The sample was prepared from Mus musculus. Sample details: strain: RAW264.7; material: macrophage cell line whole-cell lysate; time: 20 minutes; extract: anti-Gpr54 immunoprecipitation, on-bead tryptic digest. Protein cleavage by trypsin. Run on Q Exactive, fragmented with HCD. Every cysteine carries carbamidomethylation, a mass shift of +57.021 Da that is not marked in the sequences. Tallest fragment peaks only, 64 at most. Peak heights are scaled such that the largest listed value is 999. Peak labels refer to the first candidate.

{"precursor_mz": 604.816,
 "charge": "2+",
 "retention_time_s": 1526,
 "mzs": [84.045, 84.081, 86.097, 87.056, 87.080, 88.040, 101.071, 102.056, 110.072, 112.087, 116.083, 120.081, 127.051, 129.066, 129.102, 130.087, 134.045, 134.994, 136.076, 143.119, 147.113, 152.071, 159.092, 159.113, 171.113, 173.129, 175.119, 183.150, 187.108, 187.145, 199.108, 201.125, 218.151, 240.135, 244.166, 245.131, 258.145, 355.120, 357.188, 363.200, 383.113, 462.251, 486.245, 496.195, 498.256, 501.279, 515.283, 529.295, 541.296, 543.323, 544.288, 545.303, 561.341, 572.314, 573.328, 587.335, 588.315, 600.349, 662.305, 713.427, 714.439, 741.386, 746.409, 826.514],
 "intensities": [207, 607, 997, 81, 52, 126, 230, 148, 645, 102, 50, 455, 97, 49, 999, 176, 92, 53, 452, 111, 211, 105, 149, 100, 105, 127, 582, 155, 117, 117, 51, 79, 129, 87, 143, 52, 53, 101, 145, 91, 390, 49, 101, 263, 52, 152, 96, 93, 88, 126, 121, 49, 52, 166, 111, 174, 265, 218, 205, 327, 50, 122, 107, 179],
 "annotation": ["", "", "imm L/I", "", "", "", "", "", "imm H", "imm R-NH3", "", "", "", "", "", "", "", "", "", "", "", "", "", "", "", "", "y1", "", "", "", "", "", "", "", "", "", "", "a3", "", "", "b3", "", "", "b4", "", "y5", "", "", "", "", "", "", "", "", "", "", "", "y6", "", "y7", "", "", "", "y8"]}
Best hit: (+27.99)-GCHLLVATPGR [75%]
Neutral mass: 1207.617 Da